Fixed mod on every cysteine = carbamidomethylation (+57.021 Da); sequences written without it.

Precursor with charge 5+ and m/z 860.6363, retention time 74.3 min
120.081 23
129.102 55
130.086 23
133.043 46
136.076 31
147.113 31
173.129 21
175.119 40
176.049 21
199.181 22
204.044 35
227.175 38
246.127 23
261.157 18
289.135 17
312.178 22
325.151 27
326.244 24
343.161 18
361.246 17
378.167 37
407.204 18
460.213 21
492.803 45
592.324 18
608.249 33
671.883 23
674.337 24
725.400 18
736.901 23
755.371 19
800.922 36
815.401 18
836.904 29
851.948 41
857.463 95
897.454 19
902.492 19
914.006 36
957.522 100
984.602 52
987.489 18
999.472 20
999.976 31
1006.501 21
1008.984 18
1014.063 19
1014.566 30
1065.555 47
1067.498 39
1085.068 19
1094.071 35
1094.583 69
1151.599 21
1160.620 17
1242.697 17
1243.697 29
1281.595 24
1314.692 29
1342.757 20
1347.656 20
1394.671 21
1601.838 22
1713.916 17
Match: (ac)-CKFEPPLFHPNVYPSGTVCLSILEEDKDWRPAITIK
Reliability: high
Mods: acetylation on the N-terminus
Calculated monoisotopic mass: 4298.1544 Da
Precursor error: -2.2 ppm
Bond coverage: 11 of 35
Neutral mass: 4298.145 Da
Residues the ladder does not order: C1-Y13, P14-V18, D26-D28, W29-I33, T34-I35
Annotated peaks: 957.52 [y16++]; 857.46 [y14++]; 129.10 [y1-H2O]; 984.60 [y8]; 133.04 [C(cam) immonium]; 492.80 [y8++]; 914.01 [y15++]; 800.92 [y13++]; 1094.07 [y18++]; 136.08 [Y immonium]; 147.11 [y1]; 1014.57 [y17++ isotope]; 1314.69 [y23++]; 671.88 [y11++]; 120.08 [F immonium]; 130.09 [y1-NH3]; 1342.76 [y11]; 1014.06 [y17++]; 1085.07 [y18-H2O++]; 343.16 [int(PSGT)]; 592.32 [int(PPLFH)]; 361.25 [y3]; 1713.92 [y14]

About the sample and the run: The sample was sourced from Homo sapiens. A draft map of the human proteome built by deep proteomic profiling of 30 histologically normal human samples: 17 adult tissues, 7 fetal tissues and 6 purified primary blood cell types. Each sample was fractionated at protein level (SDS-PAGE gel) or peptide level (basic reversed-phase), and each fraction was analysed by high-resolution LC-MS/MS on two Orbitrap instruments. Sample details: clinical group: histologically normal; time: adult; material: natural killer cells; extract: basic reversed-phase peptide fractionation; method: basic reversed-phase fractionation, LTQ Orbitrap Elite; fraction: 28. The proteins had been digested by trypsin. Fragment ions were generated by HCD.